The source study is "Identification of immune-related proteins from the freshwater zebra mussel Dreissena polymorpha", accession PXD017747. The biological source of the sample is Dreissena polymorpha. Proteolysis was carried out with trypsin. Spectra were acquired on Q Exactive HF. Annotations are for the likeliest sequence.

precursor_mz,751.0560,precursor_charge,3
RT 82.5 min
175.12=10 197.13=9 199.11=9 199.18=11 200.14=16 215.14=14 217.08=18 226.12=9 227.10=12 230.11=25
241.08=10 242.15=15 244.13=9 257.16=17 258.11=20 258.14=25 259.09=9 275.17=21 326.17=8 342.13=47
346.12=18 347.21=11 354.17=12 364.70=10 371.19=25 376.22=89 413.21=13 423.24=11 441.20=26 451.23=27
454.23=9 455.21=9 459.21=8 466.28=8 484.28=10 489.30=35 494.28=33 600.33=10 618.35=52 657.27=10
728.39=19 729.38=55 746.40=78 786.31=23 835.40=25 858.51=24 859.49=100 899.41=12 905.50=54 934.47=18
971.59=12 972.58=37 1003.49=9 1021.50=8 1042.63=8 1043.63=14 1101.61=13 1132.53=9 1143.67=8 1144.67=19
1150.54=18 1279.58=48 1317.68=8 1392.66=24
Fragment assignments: 275.17 y2 +QK, 376.22 y3 +T, 489.30 y4 +I, 618.35 y5 +E, 746.40 y6 +Q, 859.49 y7 +I, 972.58 y8 +L, 1101.61 y9 +E, 1317.68 y11 +SE, 200.14 b2 +AK, 347.21 b3 +F, 494.28 b4 +F, 835.40 b7 +PED, 934.47 b8 +V, 1021.50 b9 +S, 1150.54 b10 +E, 1279.58 b11 +E, 1392.66 b12 +L, 257.16 y2-H2O, 258.14 y2-NH3, 600.33 y5-H2O, 728.39 y6-H2O, 729.38 y6-NH3, 364.70 y6-H2O 2+, 1003.49 b9-H2O, 1132.53 b10-H2O, 466.28 a4, 197.13 int. IT-H2O, 199.11 int. PE-CO, 215.14 int. IT, 217.08 int. SE, 227.10 int. PE, 230.11 int. TQ, 241.08 int. EE-H2O, 242.15 int. IQ, 258.11 int. QE, 259.09 int. EE, 342.13 int. PED, 346.12 int. SEE, 371.19 int. IQE, 423.24 int. KFF, 441.20 int. PEDV, 459.21 int. SEEL, 484.28 int. ELIQ, 657.27 int. PEDVSE
Candidate: AKFFPEDVSEELIQEITQK
Conf.: very high
PTMs: none
Formula: C102H159N23O34
Backbone bonds with an ion: 14 of 18
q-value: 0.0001
Measured neutral mass: 2250.146 Da
Order taken from the database: A1-K2, P5-D7, Q18-K19